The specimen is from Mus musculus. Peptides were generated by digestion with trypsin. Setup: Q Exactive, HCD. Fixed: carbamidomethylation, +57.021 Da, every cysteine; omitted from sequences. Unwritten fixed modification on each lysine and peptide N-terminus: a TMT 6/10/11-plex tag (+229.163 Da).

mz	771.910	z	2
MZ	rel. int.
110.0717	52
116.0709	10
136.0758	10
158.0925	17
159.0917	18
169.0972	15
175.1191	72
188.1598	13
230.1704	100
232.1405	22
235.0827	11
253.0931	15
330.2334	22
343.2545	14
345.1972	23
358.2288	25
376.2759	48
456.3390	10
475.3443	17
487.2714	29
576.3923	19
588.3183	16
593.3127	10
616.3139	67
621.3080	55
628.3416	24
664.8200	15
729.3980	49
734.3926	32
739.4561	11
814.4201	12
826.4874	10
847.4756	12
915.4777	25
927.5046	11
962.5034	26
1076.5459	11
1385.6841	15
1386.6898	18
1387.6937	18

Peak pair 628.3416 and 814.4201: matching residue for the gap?
Subtraction gives 186.0785, which matches the residue mass of tryptophan (W) (186.0793).

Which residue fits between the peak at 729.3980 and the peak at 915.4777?
The gap equals 186.0797 and corresponds to tryptophan (W), which has a residue mass of 186.0793.

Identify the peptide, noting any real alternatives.
QEEIWPALGDR (confidence 99%)

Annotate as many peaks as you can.
230.1704,whole tag
175.1191,y1
616.3139,b3
729.3980,b4
487.2714,b2
915.4777,b5
358.2288,b1
628.3416,y6
330.2334,a1
159.0917,imm(W)
158.0925,y1-NH3
588.3183,a3
814.4201,y7
927.5046,y8

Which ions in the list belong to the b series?
b1, b2, b3, b4 and b5.

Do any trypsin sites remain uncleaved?
No, none.

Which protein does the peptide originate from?
Huntingtin (Htt, P42859), residues 1102 to 1112.

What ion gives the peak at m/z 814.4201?
Identity of m/z 814.4201: y7 - the last 7 residues (WPALGDR), charge 1+.